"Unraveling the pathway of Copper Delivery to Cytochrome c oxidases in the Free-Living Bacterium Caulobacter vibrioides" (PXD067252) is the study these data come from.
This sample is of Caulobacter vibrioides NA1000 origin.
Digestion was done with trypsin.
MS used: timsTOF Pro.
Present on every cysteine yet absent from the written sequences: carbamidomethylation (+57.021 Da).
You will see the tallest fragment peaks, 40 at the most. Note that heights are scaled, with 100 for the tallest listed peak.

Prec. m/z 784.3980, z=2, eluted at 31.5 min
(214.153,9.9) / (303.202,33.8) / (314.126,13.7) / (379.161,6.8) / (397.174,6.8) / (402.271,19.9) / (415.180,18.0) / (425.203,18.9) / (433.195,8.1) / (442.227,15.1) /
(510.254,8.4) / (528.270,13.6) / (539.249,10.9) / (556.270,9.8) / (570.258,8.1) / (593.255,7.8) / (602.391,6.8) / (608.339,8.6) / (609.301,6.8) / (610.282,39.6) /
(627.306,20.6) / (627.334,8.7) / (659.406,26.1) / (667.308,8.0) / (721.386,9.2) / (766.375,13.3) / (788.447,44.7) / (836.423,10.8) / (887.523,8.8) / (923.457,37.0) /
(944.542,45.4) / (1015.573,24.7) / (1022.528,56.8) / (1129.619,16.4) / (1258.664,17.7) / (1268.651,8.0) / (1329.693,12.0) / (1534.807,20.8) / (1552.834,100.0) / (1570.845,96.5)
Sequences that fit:
* ETTTIVSNNSNFIK | 0.90
Mods: none
Matched intensity: 19%
Backbone bonds with an ion: 5 of 13
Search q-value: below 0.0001
Peaks accounted for: 415.180 [b4-H2O+], 433.195 [b4+], 528.270 [b5-H2O+], 608.339 [y5+], 627.334 [b6-H2O+], 836.423 [y7+], 923.457 [y8+], 1022.528 [y9+]